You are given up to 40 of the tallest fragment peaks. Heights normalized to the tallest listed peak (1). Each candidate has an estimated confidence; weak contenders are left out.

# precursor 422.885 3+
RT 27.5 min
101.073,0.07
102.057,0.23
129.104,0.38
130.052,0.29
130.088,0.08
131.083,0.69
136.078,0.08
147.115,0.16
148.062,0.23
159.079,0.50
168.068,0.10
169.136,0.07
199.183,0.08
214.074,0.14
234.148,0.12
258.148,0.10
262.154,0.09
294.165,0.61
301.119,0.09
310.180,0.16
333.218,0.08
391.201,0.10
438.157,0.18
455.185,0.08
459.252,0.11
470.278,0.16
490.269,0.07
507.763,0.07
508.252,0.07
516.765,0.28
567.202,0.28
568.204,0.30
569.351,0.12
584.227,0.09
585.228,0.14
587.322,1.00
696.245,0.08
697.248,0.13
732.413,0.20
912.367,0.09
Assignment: IIKN[Deamidated]DGAEDYK
Assignment confidence: 60%
Fragment ions: {"y1-NH3": 130.09, "Y immonium": 136.08, "y1": 147.12, "b3-H2O(2+)": 169.14, "a2": 199.18, "y2": 310.18, "y8": 912.37}

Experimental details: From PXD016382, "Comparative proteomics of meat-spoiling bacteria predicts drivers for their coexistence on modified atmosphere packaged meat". Conditions of this sample: material: bacterial cells; medium: meat simulation medium; time: exponential growth phase. Digested with trypsin. The measurements used Q Exactive HF-X as the mass spectrometer and HCD for fragmentation.